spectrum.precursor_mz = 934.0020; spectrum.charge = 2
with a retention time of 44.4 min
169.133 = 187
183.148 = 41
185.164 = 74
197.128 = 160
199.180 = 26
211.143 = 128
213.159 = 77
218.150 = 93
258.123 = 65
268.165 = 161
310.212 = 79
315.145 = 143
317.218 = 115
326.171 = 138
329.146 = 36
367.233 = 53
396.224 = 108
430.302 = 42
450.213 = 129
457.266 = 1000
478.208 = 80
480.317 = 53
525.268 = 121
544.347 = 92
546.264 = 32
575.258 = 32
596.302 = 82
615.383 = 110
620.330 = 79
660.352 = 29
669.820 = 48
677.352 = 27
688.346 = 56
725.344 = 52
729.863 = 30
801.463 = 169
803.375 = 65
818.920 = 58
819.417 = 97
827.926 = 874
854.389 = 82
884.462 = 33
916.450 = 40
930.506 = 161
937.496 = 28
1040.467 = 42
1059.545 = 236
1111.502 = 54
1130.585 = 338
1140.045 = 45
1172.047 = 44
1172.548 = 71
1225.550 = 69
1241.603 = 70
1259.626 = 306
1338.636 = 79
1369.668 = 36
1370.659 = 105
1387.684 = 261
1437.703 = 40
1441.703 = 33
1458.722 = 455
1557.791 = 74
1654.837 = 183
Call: VLPVAQEAEEWANIVAK [99%]
Mods: none; Chemical formula: C85H135N21O26; Error: +0.4 ppm; Intensity explained: 68%; Bonds covered: 15 of 16; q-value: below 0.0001; Source protein: Threonine--tRNA ligase (thrZ, A0A0D8FXE8); Organism: Ferrimicrobium acidiphilum; Precursor neutral mass: 1865.989 Da; Residues the ladder does not order: A16-K17
Ions assigned: 218.15: y2, 317.22: y3, 430.30: y4, 544.35: y5, 615.38: y6, 801.46: y7, 930.51: y8, 1059.55: y9, 1130.59: y10, 1259.63: y11, 1387.68: y12, 1458.72: y13, 729.86: y13++, 1557.79: y14, 1654.84: y15, 827.93: y15++, 884.46: y16++, 213.16: b2, 310.21: b3, 480.32: b5, 937.50: b9, 1437.70: b13, 1241.60: y11-H2O, 1369.67: y12-H2O, 1370.66: y12-NH3, 1441.70: y13-NH3, 818.92: y15-H2O++, 819.42: y15-NH3++, 185.16: a2, 169.13: PV-CO internal, 183.15: LP-CO internal, 197.13: PV internal, 211.14: LP internal, 258.12: WA internal, 268.17: PVA internal, 329.15: AQE internal, 396.22: PVAQ internal, 525.27: PVAQE internal, 596.30: PVAQEA internal

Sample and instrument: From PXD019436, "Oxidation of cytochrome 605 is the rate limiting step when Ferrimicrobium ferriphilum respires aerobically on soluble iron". Source organism: Ferrimicrobium acidiphilum DSM 19497. Cells lysed in 1% SDS with sonication, reduced with TCEP, alkylated with iodoacetamide, chloroform-methanol precipitated, trypsin digested, SepPak cleaned, basic reverse phase fractionated into 12 fractions; nano C18 LC on Orbitrap Fusion, DDA HCD. The sample: strain: DSM 19497; material: cells. Protease used: trypsin. Recorded with HCD fragmentation (instrument: Orbitrap Fusion).